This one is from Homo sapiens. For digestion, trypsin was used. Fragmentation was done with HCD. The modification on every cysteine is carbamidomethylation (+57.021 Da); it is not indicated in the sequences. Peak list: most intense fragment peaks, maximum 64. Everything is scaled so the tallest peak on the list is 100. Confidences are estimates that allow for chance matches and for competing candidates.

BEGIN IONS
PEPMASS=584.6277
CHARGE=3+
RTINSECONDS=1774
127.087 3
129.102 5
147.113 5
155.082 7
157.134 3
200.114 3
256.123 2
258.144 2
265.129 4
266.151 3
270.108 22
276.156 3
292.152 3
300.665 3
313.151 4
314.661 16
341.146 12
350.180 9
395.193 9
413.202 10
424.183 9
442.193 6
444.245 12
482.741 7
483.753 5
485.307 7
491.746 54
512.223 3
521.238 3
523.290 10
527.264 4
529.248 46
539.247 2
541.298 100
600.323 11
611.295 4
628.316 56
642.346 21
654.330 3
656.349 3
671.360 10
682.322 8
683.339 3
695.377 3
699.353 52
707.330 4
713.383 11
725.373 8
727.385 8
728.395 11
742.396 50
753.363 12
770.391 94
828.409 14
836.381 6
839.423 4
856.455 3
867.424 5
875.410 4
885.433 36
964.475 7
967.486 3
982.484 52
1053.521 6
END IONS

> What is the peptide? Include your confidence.
[Carbamyl]-RQSNVAAPGDATPPAEK
Confidence: 0.99
Alternative assignments: n/a

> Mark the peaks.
{"147.11": "y1", "276.16": "y2", "444.25": "y4", "541.30": "y5", "642.35": "y6", "713.38": "y7", "828.41": "y8", "885.43": "y9", "982.48": "y10", "491.75": "y10^2", "1053.52": "y11", "527.26": "y11^2", "200.11": "b1", "529.25": "b4", "265.13": "b4^2", "628.32": "b5", "314.66": "b5^2", "699.35": "b6", "350.18": "b6^2", "770.39": "b7", "129.10": "y1-H2O", "258.14": "y2-H2O", "523.29": "y5-H2O", "695.38": "y7-H2O", "867.42": "y9-H2O", "964.48": "y10-H2O", "482.74": "y10-H2O^2", "512.22": "b4-NH3", "256.12": "b4-H2O^2", "611.30": "b5-NH3", "682.32": "b6-NH3", "753.36": "b7-NH3", "600.32": "a5", "671.36": "a6", "742.40": "a7", "127.09": "internal PG-CO", "155.08": "internal PG", "266.15": "internal PPA", "270.11": "internal PGD", "341.15": "internal APGD", "395.19": "internal PPAE", "442.19": "internal PGDAT", "539.25": "internal PGDATP"}

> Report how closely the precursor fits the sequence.
That is an error of +0.8 ppm, since the calculated m/z is 584.6272.

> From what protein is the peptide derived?
Serine/threonine-protein phosphatase 1 regulatory subunit 10 (PPP1R10, Q96QC0), residues 245 to 261.

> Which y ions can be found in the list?
y1, y2, y4, y5, y6, y7, y8, y9, y10 and y11.

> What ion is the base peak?
The ion y5 accounts for m/z 541.298: the last 5 residues (PPAEK), charge 1+.